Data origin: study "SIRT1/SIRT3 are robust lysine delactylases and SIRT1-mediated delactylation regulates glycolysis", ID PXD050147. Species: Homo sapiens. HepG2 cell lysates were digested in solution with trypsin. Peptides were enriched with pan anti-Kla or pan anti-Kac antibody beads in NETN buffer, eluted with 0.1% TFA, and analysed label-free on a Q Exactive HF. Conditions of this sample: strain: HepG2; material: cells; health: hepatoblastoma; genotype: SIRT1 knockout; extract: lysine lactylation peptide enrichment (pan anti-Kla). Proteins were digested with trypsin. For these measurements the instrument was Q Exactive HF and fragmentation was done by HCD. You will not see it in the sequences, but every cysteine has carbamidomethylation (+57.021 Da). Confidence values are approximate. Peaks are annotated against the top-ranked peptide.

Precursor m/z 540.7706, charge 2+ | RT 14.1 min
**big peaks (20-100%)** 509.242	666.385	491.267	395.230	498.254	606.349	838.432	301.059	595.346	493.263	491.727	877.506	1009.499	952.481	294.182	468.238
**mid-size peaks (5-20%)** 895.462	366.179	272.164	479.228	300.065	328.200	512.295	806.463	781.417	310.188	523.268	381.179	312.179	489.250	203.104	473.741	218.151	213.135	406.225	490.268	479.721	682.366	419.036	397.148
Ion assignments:
m/z 294.182: y_2
m/z 395.230: y_3
m/z 397.148: b_6-18
m/z 595.346: y_4
m/z 666.385: y_5
m/z 781.417: y_6
m/z 838.432: y_7
m/z 895.462: y_8
m/z 952.481: y_9
m/z 1009.499: y_10
Best hit: AGGGGDAK[+72.0211]TFK
Conf.: 75%
Alternatives: anything else (prob. 25%)
Neutral mass: 1079.527 Da